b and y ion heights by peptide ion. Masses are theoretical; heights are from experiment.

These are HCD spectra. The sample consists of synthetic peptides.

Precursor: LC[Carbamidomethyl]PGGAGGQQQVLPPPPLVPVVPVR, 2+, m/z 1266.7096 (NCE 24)
175.119	3 y1
371.240	14 y3
470.309	3 y4
556.255	2 b6
666.430	39 y6
765.498	3 y7
798.356	4 b9
926.415	4 b10
975.635	3 y9
1054.474	5 b11
1072.688	5 y10
1130.152	59 y23++
1153.542	19 b12
1169.740	12 y11
1210.168	1 y24++
1266.626	59 b13
1266.793	100 y12
1363.679	6 b14
1379.877	16 y13
1460.731	2 b15
1478.946	4 y14
1607.004	3 y15
1735.063	2 y16
1866.990	5 b19

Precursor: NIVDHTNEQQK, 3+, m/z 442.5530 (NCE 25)
147.113	3 y1
228.134	8 b2
275.171	2 y2
374.185	1 y6++
403.230	2 y3
442.715	18 y7++
500.228	35 y8++
532.273	2 y4
549.762	100 y9++
606.304	9 y10++
646.315	5 y5
747.363	7 y6
884.422	1 y7

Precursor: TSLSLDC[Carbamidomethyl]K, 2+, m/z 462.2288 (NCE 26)
147.113	21 y1
189.087	40 b2
302.171	2 b3
307.143	35 y2
368.189	7 y6++
389.203	2 b4
422.170	16 y3
535.254	21 y4
622.286	100 y5
735.371	83 y6
822.403	28 y7

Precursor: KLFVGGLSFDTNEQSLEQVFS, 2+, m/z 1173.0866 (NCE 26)
242.186	5 b2
253.118	9 y2
352.187	5 y3
389.255	8 b3
480.245	20 y4
488.323	27 b4
545.345	5 b5
602.366	5 b6
609.288	6 y5
704.859	4 b13++
715.450	30 b7
768.888	11 b14++
802.482	15 b8
809.404	4 y7
812.404	25 b15++
868.946	15 b16++
933.468	52 b17++
937.463	6 y8
949.551	20 b9
997.497	67 b18++
1047.031	100 b19++
1064.578	14 b10
1120.565	9 b20++
1165.625	9 b11
1279.668	6 b12
1408.711	11 b13
1536.769	9 b14

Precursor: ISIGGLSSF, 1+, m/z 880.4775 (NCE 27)
166.086	6 y1
201.123	14 b2
253.118	18 y2
314.207	3 b3
340.150	26 y3
371.229	8 b4
428.250	100 b5
453.234	12 y4
510.256	14 y5
541.334	37 b6
567.277	51 y6
628.366	22 b7
680.361	54 y7
715.398	11 b8
767.393	14 y8

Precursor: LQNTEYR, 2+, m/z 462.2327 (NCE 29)
175.119	10 y1
242.150	24 b2
338.182	20 y2
405.691	3 y6++
467.225	8 y3
568.273	16 y4
682.315	100 y5
749.346	1 b6
810.374	14 y6

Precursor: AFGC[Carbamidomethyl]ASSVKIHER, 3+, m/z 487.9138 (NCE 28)
175.119	2 y1
219.113	7 b2
276.134	1 b3
434.754	1 y7++
441.220	4 y3
478.270	6 y8++
513.788	9 y9++
554.305	4 y4
593.803	10 y10++
622.314	100 y11++
682.399	4 y5
695.848	9 y12++
781.468	1 y6
868.500	2 y7
955.532	3 y8
1026.569	2 y9

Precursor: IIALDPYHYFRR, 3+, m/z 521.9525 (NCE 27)
175.119	1 y1
227.175	10 b2
298.213	2 b3
519.767	48 y7++
577.281	4 y8++
633.823	9 y9++
669.341	100 y10++
725.883	18 y11++

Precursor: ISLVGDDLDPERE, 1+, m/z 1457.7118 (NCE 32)
304.162	8 y2
314.207	1 b3
530.257	100 y4
645.284	1 y5
758.368	9 y6
873.395	11 y7
1310.659	2 b12

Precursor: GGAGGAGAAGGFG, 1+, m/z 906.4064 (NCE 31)
186.087	21 b3
223.108	22 y2
243.109	32 b4
280.129	13 y3
300.130	28 b5
337.151	30 y4
371.167	70 b6
408.188	39 y5
428.189	36 b7
479.225	24 y6
499.226	100 b8
536.246	43 y7
570.263	57 b9
607.283	22 y8
627.284	25 b10
664.305	17 y9
684.306	29 b11
721.326	27 y10
831.374	20 b12